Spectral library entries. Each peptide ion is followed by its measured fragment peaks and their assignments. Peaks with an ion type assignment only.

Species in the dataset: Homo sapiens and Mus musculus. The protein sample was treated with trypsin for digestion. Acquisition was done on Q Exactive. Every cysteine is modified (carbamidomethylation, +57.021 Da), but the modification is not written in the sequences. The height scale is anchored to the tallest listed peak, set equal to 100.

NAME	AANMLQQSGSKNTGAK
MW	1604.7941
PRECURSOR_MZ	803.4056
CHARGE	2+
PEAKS
129.102  19 <y1-H2O>
143.081  20 <b2>
147.112  16 <y1>
257.123  100 <b3>
317.126  19 <int. ANM>
360.170  22 <a4>
388.165  27 <b4>
490.254  19 <y5>
501.251  28 <b5>
629.309  23 <b6>
732.357  29 <y14++>
849.435  67 <y9>
960.463  23 <y10-NH3>
977.498  44 <y10>
1087.546  25 <y11-H2O>
1088.529  65 <y11-NH3>
1105.567  48 <y11>
1218.647  70 <y12>
Confidence: 99%

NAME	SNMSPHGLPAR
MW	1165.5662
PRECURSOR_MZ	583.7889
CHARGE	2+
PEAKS
86.097  73 <imm L/I>
110.071  68 <imm H>
175.118  39 <y1>
202.082  81 <b2>
325.689  46 <y6++>
333.123  21 <b3>
343.208  22 <y3>
374.216  36 <y7++>
513.315  51 <y5>
574.779  18 <precursor-H2O++>
650.369  21 <y6>
747.425  100 <y7>
834.453  31 <y8>
Confidence: 99%

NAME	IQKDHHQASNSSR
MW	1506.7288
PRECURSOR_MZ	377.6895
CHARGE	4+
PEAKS
110.071  56 <imm H>
158.093  19 <y1-NH3>
175.119  57 <y1>
242.150  26 <b2>
262.151  87 <y2>
349.182  100 <y3>
372.184  28 <int. QKD>
444.226  21 <b7++>
446.198  36 <y4-NH3>
463.224  46 <y4>
514.257  20 <b9-H2O++>
533.230  44 <y5-NH3>
550.255  18 <y5>
604.266  19 <y6-NH3>
Confidence: 99%